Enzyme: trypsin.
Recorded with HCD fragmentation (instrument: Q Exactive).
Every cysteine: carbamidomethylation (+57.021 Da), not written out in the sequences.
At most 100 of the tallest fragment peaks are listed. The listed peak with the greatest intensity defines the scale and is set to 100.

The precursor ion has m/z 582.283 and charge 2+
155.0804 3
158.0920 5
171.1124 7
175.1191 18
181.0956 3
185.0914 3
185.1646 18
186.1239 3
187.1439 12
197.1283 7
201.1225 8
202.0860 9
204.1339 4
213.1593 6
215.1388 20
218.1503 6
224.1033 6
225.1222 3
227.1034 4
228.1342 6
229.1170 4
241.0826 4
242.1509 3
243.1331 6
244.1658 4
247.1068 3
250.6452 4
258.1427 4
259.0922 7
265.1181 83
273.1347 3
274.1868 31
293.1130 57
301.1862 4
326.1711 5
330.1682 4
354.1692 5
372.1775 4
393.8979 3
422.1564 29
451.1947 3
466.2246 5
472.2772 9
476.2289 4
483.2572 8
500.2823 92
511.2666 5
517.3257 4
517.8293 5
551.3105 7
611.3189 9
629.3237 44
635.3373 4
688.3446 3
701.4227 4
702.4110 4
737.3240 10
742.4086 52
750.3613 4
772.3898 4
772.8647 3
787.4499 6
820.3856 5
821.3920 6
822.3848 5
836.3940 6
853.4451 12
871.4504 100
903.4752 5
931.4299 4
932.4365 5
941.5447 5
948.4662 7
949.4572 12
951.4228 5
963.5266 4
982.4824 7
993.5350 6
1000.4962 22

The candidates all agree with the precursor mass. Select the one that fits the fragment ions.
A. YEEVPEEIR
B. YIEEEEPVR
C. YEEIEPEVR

Choose C, YEEIEPEVR. Matching the b and y ions to the spectrum gives 6 for A, 6 for B and 10 for C.

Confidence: almost certain
Marked peaks: 158.0920 -> y1-NH3, 175.1191 -> y1, 201.1225 -> int(EV-CO), 215.1388 -> int(EI-CO), 225.1222 -> int(EI-H2O), 227.1034 -> int(EP), 229.1170 -> int(EV), 241.0826 -> int(EE-H2O), 243.1331 -> int(EI), 250.6452 -> y4++, 259.0922 -> int(EE), 265.1181 -> a2, 274.1868 -> y2, 293.1130 -> b2, 326.1711 -> int(PEV), 372.1775 -> int(EEI), 422.1564 -> b3, 483.2572 -> y4-NH3, 500.2823 -> y4, 611.3189 -> y5-H2O, 629.3237 -> y5, 742.4086 -> y6, 853.4451 -> y7-H2O, 871.4504 -> y7, 982.4824 -> y8-H2O, 1000.4962 -> y8